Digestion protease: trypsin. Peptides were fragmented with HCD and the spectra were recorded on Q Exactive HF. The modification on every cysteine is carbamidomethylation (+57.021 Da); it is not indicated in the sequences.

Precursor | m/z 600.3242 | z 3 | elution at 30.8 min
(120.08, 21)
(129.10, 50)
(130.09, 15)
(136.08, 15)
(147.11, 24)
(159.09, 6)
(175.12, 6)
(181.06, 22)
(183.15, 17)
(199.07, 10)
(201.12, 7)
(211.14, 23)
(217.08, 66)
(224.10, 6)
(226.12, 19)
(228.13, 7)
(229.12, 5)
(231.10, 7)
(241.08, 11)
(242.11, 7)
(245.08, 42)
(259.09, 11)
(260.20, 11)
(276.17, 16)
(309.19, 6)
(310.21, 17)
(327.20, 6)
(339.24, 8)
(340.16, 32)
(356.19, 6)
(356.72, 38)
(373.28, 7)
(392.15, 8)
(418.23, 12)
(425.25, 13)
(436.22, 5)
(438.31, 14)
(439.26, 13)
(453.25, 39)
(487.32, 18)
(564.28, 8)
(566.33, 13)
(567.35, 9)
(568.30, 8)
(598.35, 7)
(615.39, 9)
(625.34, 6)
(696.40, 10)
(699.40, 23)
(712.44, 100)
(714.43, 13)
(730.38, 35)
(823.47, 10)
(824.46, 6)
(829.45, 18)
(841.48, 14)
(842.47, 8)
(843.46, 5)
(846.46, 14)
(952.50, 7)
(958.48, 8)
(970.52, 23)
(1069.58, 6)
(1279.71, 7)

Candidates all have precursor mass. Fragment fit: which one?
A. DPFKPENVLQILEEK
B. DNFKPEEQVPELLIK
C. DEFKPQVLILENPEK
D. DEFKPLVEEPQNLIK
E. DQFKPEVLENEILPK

Option D.

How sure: secure, 99%
Peaks accounted for: 120.08 (Imm-F); 129.10 (y1-H2O); 130.09 (y1-NH3); 147.11 (y1); 183.15 (int. PL-CO); 201.12 (int. VE-CO); 211.14 (int. PL); 217.08 (a2); 226.12 (int. PQ); 228.13 (int. NL); 229.12 (int. VE); 231.10 (int. EE-CO); 241.08 (int. EE-H2O); 245.08 (b2); 259.09 (int. EE); 260.20 (y2); 276.17 (int. FK); 310.21 (int. PLV); 339.24 (int. KPL); 340.16 (int. PQN); 356.19 (int. QNL); 356.72 (y6++); 373.28 (y3); 392.15 (b3); 438.31 (int. KPLV); 439.26 (int. PLVE); 453.25 (int. PQNL); 487.32 (y4); 566.33 (int. PQNLI); 568.30 (int. PLVEE); 598.35 (y5-NH3); 615.39 (y5); 712.44 (y6); 730.38 (b6); 823.47 (y7-H2O); 824.46 (y7-NH3); 829.45 (b7); 841.48 (y7); 842.47 (y14++); 952.50 (y8-H2O); 958.48 (b8); 970.52 (y8); 1069.58 (y9); 1279.71 (y11)